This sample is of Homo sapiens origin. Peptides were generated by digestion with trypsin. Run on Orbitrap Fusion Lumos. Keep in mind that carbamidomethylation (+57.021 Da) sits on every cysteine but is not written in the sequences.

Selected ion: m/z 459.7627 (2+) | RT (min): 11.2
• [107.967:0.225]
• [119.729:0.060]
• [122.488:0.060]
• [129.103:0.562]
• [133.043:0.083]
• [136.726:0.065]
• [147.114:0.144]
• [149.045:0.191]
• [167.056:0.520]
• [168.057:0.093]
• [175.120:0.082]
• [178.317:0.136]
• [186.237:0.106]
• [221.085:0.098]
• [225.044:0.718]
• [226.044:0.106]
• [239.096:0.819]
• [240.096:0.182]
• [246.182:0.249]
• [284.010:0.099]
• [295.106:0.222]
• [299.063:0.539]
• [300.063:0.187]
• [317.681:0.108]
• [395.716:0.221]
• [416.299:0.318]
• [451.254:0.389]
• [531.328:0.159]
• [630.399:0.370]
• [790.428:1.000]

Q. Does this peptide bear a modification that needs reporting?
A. No modification to report.

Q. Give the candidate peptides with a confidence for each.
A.
1. KCVDKIR [99%]

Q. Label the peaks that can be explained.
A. 133.043 is Imm-C(cam), 175.120 is y1, 395.716 is y6^2+, 416.299 is y3, 451.254 is prec-NH3^2+, 531.328 is y4, 630.399 is y5, 790.428 is y6

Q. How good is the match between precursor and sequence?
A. The calculated value is m/z 459.7631, and the resulting error is -0.9 ppm.

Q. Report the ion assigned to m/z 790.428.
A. Assignment for m/z 790.428: y6, i.e. the last 6 residues (CVDKIR), charge 1+.

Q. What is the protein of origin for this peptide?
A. DNA topoisomerase 1 (TOP1, P11387), residues 452 to 458.

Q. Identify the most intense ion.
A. mz=790.428; ion=y6; description=the last 6 residues (CVDKIR), charge 1+